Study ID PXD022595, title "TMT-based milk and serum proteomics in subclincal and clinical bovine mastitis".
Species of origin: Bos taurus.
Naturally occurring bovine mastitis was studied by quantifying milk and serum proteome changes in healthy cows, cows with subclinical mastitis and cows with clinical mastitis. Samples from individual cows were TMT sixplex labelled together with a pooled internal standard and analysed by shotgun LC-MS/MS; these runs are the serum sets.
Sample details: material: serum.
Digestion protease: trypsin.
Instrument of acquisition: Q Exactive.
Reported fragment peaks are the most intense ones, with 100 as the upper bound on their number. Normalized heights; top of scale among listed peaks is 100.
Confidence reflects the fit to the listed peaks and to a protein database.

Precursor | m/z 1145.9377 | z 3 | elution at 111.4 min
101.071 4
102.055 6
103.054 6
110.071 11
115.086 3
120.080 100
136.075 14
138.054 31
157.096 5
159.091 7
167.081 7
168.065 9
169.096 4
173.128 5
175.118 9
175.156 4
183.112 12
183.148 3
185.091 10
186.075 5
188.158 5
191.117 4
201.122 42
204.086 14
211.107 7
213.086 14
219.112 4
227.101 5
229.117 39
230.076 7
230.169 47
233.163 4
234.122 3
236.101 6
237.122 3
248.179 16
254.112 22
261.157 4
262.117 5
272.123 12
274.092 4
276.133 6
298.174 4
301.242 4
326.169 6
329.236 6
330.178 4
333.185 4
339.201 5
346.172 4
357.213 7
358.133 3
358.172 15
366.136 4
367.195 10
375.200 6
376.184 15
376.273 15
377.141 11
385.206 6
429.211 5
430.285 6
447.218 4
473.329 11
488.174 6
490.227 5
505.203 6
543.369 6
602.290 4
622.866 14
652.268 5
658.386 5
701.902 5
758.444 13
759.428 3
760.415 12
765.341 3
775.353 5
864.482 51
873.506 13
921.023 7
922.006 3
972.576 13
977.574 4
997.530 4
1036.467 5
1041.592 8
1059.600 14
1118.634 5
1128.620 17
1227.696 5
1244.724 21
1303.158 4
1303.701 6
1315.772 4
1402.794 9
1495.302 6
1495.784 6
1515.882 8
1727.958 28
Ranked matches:
1. EVFAPSSIFQDNFLIPDISAPGTWK[+229.1629]ISAR (highly likely)
Calculated monoisotopic mass: 3434.8077 Da
Error: -4.8 ppm
Explained intensity: 65%
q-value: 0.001
Protein match: Complement component 4A (C4A, A0AAA9S3H4)
Residues: 190-218
Taxon: Bos taurus
Neutral mass: 3434.791 Da
Residues whose order the peaks leave open: E1-V2, P5-F13, P16-D17, P21-K25, S27-A28
Assigned peaks:
101.071,immonium Q
102.055,a1
120.080,immonium F
157.096,PS-CO internal
159.091,immonium W
167.081,PS-H2O internal
169.096,AP internal
175.118,y1
185.091,PS internal
191.117,FA-CO internal
201.122,a2
211.107,b2-H2O
213.086,PD internal
219.112,FA internal
229.117,b2
230.076,DN internal
230.169,tag ion
233.163,IF-CO internal
234.122,NF-CO internal
254.112,PSS-H2O internal
261.157,IF internal
262.117,NF internal
272.123,PSS internal
276.133,FQ internal
326.169,IPD internal
333.185,y3
358.133,QDN internal
358.172,b3-H2O
375.200,NFL internal
376.184,b3
377.141,DNF internal
385.206,PSSI internal
429.211,b4-H2O
447.218,b4
490.227,DNFL internal
505.203,FQDN internal
622.866,y9++
658.386,y10++
701.902,y11++
758.444,y12++
864.482,y14++
921.023,y15++
972.576,y6-NH3
977.574,y16++
1227.696,y9-NH3
1244.724,y9
1315.772,y10
1402.794,y11
1495.302,y25++
1495.784,b25++
1515.882,y12
1727.958,y14